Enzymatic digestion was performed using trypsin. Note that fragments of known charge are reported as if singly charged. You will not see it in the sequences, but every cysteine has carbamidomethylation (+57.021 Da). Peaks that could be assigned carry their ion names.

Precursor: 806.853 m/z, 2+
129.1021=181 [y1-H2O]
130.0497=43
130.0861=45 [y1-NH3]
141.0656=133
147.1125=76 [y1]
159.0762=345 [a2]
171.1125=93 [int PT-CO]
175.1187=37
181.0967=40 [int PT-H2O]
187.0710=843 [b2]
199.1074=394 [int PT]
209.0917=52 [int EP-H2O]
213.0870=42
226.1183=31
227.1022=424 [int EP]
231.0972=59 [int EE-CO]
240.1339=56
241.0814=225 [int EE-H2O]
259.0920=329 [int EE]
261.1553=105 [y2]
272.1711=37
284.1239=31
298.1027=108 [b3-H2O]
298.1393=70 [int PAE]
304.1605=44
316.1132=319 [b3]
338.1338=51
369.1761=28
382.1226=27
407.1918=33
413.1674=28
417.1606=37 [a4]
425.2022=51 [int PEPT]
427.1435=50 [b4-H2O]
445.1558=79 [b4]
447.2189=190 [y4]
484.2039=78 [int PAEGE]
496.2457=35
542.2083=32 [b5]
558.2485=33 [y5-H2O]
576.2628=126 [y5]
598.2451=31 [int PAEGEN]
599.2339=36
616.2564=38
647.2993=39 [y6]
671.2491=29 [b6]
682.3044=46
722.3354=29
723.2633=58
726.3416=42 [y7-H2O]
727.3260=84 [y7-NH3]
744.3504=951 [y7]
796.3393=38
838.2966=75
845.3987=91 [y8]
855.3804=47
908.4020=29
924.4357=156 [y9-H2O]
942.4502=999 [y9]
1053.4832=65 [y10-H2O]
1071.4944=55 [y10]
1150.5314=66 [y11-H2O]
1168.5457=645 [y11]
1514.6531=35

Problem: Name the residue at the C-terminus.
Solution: Lysine [K].

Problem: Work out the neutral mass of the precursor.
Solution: 1611.691 Da [(m/z − 1.00728) × 2].

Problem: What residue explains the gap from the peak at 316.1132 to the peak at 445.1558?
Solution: The peaks are 129.0426 apart, matching glutamate (E) with residue mass 129.0426.

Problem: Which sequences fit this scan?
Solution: GEEEPEPTPAEGENK
Match probability: 99%

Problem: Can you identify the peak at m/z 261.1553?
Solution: m/z 261.1553 = y2; the last 2 residues (NK), charge 1+.